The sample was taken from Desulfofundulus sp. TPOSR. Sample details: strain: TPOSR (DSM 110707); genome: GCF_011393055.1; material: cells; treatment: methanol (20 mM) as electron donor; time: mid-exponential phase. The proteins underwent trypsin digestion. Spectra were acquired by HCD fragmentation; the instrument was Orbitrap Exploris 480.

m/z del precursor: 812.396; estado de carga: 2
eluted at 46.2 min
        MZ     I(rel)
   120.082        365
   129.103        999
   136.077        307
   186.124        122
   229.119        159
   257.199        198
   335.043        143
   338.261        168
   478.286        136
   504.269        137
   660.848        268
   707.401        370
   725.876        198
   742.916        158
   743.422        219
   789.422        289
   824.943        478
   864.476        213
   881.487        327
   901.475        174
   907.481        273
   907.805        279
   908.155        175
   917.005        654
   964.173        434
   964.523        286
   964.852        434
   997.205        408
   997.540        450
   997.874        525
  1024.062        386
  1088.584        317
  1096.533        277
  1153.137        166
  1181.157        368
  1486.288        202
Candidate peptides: unknown
Precursor neutral mass: 1622.777 Da